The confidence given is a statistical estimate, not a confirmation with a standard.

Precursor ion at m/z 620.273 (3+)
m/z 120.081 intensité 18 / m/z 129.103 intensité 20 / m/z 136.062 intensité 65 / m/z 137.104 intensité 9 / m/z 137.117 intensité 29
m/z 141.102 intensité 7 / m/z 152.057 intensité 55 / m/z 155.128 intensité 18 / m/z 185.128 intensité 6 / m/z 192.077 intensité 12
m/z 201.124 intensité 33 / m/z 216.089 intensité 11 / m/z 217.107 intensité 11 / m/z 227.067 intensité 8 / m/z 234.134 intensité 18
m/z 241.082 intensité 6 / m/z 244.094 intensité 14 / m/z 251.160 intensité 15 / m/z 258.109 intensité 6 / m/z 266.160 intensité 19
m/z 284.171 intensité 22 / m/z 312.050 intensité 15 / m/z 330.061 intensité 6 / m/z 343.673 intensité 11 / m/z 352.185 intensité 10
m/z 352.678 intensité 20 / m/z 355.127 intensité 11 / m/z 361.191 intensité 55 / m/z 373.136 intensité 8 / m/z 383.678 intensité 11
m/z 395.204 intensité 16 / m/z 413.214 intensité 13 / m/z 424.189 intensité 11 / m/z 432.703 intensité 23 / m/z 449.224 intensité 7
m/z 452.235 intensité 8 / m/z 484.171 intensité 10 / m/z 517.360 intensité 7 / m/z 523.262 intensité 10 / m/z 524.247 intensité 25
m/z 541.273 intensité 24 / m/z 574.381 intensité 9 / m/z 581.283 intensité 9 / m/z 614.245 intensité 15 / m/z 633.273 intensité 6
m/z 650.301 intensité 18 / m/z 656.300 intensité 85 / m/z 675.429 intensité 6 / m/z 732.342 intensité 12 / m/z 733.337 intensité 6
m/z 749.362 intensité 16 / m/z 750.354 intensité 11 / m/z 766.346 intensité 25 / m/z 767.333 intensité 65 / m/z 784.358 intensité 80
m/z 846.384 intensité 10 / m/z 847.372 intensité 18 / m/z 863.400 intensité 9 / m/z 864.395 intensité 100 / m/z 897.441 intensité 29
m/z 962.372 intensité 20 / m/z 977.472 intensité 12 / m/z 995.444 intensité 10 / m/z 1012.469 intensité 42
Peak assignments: y1 155.128; y2 284.171; y3 413.214; y4 541.273; y5 656.300; y6 784.358; y7 897.441; y7++ 449.224; y8 1012.469; b2 251.160; b4 452.235; b5 581.283; b8 962.372; y1-H2O 137.117; y2-H2O 266.160; y3-H2O 395.204; y4-H2O 523.262; y4-NH3 524.247; y6-H2O 766.346; y6-NH3 767.333; y6-H2O++ 383.678; y8-NH3 995.444; b2-NH3 234.134; b6-H3PO4 650.301; b7-H3PO4 749.362; b8-H3PO4 864.395; b8-H3PO4++ 432.703; b9-H3PO4 977.472; internal-NE 244.094; internal-QE 258.109; internal-DQE-H2O 355.127; internal-DQE 373.136; b7-H3PO4 isotope 750.354
Candidates:
1. NK[Label:13C(6)15N(2)]SNES[Phospho]VDIQDQEEK[Label:13C(6)15N(2)] (prob. 95%)
Elemental formula: C58[13C]12H116N17[15N]4O35P
Bond coverage: 11 of 14
Protein: Telomere-associated protein RIF1 (RIF1, Q5UIP0)
Residues: 1574-1588
Protein's organism: Homo sapiens
Observed mass: 1857.797 Da
Residues the ladder does not order: N1-K2, S3-N4, S6-V7

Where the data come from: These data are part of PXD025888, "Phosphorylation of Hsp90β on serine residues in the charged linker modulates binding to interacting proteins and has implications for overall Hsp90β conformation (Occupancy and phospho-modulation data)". The sample derives from Homo sapiens. MS instrument: Orbitrap Fusion.